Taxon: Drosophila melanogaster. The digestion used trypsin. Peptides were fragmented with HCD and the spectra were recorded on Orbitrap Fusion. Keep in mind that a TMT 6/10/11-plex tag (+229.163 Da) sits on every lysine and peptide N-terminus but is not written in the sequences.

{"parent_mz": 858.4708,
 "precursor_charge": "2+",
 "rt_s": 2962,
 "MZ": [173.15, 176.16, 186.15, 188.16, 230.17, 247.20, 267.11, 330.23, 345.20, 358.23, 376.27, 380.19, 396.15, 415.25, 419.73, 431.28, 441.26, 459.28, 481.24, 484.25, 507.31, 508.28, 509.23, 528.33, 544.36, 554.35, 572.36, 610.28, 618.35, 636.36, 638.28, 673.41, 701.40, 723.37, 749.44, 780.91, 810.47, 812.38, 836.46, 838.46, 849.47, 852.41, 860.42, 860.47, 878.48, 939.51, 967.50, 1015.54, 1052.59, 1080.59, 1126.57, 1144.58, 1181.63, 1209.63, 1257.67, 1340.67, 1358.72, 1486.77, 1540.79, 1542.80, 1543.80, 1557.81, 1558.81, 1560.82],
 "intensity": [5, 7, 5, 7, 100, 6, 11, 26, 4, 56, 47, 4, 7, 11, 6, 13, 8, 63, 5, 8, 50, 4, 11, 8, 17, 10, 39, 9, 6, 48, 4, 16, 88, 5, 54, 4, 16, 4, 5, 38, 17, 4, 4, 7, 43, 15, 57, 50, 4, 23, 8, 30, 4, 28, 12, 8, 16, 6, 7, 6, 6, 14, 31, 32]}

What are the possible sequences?
QTIEHEIEMK, probability 99%

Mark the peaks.
376.27	y1
507.31	y2
636.36	y3
749.44	y4
878.48	y5
1015.54	y6
508.28	y6²⁺
1144.58	y7
1257.67	y8
1358.72	y9
358.23	b1
459.28	b2
572.36	b3
701.40	b4
838.46	b5
419.73	b5²⁺
967.50	b6
484.25	b6²⁺
1080.59	b7
1209.63	b8
1340.67	b9
618.35	y3-H2O
860.47	y5-H2O
1126.57	y7-H2O
441.26	b2-H2O
554.35	b3-H2O
330.23	a1
431.28	a2
544.36	a3
673.41	a4
810.47	a5
939.51	a6
1052.59	a7
1181.63	a8
849.47	precursor-H2O²⁺
267.11	internal EH
380.19	internal IEH
396.15	internal EHE
481.24	internal TIEH
509.23	internal IEHE
230.17	cleaved tag

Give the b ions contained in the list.
b1, b2, b3, b4, b5, b6, b7, b8 and b9.

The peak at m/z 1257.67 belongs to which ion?
m/z 1257.67 is identified as y8, representing the last 8 residues (IEHEIEMK), charge 1+.